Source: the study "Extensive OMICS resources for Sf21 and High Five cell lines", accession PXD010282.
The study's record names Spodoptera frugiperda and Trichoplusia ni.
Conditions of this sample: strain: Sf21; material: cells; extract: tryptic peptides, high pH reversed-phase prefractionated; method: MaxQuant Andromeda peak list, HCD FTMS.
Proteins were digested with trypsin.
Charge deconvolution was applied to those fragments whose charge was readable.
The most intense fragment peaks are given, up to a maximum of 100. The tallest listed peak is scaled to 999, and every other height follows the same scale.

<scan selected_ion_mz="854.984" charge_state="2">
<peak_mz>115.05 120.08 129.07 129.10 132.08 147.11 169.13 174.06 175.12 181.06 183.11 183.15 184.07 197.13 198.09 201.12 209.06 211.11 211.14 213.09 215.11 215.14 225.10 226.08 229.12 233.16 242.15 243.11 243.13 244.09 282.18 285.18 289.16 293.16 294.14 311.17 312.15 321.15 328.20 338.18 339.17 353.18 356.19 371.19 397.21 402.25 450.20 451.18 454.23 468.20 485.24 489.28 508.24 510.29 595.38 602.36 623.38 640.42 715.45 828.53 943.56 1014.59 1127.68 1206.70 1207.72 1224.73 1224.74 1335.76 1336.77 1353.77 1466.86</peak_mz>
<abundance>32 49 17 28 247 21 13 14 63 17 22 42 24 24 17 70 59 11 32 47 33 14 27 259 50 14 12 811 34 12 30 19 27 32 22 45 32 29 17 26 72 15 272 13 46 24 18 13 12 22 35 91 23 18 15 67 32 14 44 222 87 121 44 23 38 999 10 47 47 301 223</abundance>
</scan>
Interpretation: NQIEPLADLLLSLNR, 0.99
Modified residues: none; Explained intensity: 81%; Neutral mass: 1707.953 Da
Fragment matches: 175.12 -> y1 | 289.16 -> y2 | 402.25 -> y3 | 489.28 -> y4 | 602.36 -> y5 | 715.45 -> y6 | 828.53 -> y7 | 943.56 -> y8 | 1014.59 -> y9 | 1127.68 -> y10 | 1224.73 -> y11 | 1353.77 -> y12 | 1466.86 -> y13 | 243.11 -> b2 | 356.19 -> b3 | 485.24 -> b4 | 1207.72 -> y11-NH3 | 1335.76 -> y12-H2O | 225.10 -> b2-H2O | 226.08 -> b2-NH3 | 338.18 -> b3-H2O | 339.17 -> b3-NH3 | 215.11 -> a2 | 328.20 -> a3 | 183.11 -> int LS-H2O | 183.15 -> int PL-CO | 201.12 -> int LS | 211.14 -> int PL | 229.12 -> int DL | 242.15 -> int QI | 282.18 -> int PLA | 353.18 -> int QIE-H2O | 371.19 -> int QIE | 397.21 -> int PLAD | 510.29 -> int PLADL | 623.38 -> int PLADLL | 1336.77 -> y12-H2O isotope